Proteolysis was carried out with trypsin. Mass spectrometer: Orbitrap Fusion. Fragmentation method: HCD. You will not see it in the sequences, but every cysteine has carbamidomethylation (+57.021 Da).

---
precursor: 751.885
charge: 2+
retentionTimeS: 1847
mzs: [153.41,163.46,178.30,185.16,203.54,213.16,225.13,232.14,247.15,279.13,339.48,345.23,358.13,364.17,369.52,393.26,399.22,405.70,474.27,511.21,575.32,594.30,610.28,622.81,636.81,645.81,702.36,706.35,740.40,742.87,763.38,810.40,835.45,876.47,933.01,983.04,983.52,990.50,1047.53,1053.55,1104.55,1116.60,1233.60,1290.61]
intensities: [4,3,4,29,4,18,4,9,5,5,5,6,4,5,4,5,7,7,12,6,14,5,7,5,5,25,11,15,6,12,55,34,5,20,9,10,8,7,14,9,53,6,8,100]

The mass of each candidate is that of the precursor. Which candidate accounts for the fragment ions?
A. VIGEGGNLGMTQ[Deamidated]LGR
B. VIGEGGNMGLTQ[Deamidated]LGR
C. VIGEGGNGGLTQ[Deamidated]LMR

Choose A, VIGEGGNLGMTQ[Deamidated]LGR. b and y ions matched: 17 for A, 14 for B and 10 for C.

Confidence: 99%
Peak assignments: y2 232.14, y3 345.23, y4 474.27, y5 575.32, y6 706.35, y7 763.38, y8 876.47, y9 990.50, y10 1047.53, y11 1104.55, y12 1233.60, y13 1290.61, y13²⁺ 645.81, y14²⁺ 702.36, b2 213.16, b4 399.22, b8 740.40, y13-H2O²⁺ 636.81, b7-NH3 610.28, a2 185.16, parent-H2O²⁺ 742.87